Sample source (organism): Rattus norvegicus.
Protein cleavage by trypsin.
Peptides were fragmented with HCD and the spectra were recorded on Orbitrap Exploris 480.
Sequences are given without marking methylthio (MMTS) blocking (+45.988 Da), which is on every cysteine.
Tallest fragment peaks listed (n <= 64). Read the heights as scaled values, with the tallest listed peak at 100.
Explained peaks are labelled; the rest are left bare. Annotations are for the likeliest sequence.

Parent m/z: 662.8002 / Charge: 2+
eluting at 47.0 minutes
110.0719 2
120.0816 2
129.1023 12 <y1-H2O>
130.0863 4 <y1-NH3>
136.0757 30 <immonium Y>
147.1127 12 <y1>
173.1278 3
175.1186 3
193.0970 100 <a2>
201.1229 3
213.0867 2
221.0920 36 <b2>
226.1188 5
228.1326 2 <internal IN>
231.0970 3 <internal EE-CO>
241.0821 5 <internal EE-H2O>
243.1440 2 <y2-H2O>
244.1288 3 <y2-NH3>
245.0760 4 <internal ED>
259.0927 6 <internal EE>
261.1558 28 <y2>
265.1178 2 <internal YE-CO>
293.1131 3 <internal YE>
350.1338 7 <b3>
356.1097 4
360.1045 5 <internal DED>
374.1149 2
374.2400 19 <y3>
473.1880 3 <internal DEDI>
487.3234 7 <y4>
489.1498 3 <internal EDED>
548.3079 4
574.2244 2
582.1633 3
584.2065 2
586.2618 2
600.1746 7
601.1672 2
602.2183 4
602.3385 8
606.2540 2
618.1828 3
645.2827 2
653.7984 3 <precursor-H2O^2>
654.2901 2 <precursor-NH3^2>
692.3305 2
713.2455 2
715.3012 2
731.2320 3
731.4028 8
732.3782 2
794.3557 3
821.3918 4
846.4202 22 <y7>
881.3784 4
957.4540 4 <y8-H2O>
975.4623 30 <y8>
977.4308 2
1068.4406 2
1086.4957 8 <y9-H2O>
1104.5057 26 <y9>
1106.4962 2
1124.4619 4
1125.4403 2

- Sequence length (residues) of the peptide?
  Length: 11 residues.

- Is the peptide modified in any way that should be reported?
  No, there is none to report.

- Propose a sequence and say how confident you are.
  GYEEDEDIINK - secure

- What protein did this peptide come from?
  Torsin-1A (Tor1a, Q68G38), residues 290 to 300.